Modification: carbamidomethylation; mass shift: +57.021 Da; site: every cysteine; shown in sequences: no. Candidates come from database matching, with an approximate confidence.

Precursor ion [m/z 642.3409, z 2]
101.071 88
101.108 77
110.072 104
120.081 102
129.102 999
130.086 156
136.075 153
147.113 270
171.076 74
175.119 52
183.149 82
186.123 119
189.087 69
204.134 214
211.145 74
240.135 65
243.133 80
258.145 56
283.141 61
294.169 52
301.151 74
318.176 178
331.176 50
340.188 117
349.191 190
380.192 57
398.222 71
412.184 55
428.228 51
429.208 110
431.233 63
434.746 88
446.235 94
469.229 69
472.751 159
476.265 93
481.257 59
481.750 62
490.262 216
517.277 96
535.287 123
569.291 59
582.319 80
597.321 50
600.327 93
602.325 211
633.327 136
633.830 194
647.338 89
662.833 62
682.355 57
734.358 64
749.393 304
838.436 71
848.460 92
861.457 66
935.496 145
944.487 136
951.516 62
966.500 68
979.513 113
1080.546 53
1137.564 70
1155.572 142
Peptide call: KGYSVFGVQNGK
Assignment confidence: 0.99
Competing matches: -
Mods: none
Formula: C58H90N16O17
Monoisotopic mass: 1282.6670 Da
Precursor mass error: +0.2 ppm
Matched intensity: 59%
Backbone bonds with an ion: 10 of 11
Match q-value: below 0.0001
Stretches of unproven order: G7-V8
Fragment matches:
101.071 88 imm. Q
101.108 77 a1
110.072 104 none
120.081 102 imm. F
129.102 999 y1-H2O
130.086 156 y1-NH3
136.075 153 imm. Y
147.113 270 y1
171.076 74 none
175.119 52 none
183.149 82 none
186.123 119 b2
189.087 69 none
204.134 214 y2
211.145 74 none
240.135 65 none
243.133 80 none
258.145 56 none
283.141 61 none
294.169 52 none
301.151 74 y3-NH3
318.176 178 y3
331.176 50 b3-H2O
340.188 117 none
349.191 190 none
380.192 57 none
398.222 71 none
412.184 55 none
428.228 51 y4-H2O
429.208 110 y4-NH3
431.233 63 none
434.746 88 none
446.235 94 y4
469.229 69 none
472.751 159 none
476.265 93 none
481.257 59 none
481.750 62 none
490.262 216 none
517.277 96 b5-H2O
535.287 123 b5
569.291 59 b11++
582.319 80 none
597.321 50 none
600.327 93 none
602.325 211 y6
633.327 136 none
633.830 194 precursor-NH3++
647.338 89 none
662.833 62 none
682.355 57 b6
734.358 64 none
749.393 304 y7
838.436 71 b8
848.460 92 y8
861.457 66 none
935.496 145 y9
944.487 136 none
951.516 62 none
966.500 68 b9
979.513 113 none
1080.546 53 b10
1137.564 70 b11
1155.572 142 y11

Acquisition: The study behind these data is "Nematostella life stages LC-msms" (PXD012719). Derived from Nematostella vectensis. Proteolysis: trypsin. The measurements used Q Exactive as the mass spectrometer and HCD for fragmentation.